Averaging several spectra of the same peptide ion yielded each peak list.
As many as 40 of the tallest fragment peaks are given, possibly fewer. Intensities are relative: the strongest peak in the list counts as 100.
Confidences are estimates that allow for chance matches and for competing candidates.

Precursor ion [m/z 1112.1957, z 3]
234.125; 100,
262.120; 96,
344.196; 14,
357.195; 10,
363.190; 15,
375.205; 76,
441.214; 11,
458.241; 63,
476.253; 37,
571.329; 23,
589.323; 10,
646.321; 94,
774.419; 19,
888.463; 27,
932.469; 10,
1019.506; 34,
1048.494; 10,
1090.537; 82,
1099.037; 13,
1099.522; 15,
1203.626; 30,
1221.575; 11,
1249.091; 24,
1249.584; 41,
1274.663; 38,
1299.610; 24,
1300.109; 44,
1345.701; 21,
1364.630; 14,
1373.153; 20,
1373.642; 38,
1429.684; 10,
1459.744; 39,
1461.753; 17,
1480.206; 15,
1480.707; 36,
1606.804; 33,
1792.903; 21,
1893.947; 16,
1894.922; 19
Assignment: NFITLFTGN[+0.9840]ETSDTWFNAAIAMNKPWSEK [99%]
Modifications: deamidation on N9
Protein's organism: Escherichia coli
Order not fixed by the main ion series: N1-F2, G8-E10, S12-D13, P25-W26, S27-K29
Peaks accounted for:
- a(2), 234.125
- b(2), 262.120
- b(3)-18, 357.195
- y(3), 363.190
- b(3), 375.205
- b(4)-18, 458.241
- b(4), 476.253
- b(5)-18, 571.329
- y(5), 646.321
- y(6), 774.419
- y(7), 888.463
- y(8), 1019.506
- y(18)^2, 1048.494
- y(9), 1090.537
- y(19)^2, 1099.037
- y(19)^2+i, 1099.522
- y(10), 1203.626
- b(11)-18, 1221.575
- y(22)^2, 1249.584
- y(11), 1274.663
- y(23)^2, 1300.109
- y(12), 1345.701
- y(24)-18^2, 1364.630
- y(24)^2, 1373.642
- y(13), 1459.744
- y(26)^2, 1480.707
- y(14), 1606.804
- y(15), 1792.903
- y(16), 1893.947
- y(16)+i, 1894.922

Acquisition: Derived from Escherichia coli. The data were collected using HCD fragmentation.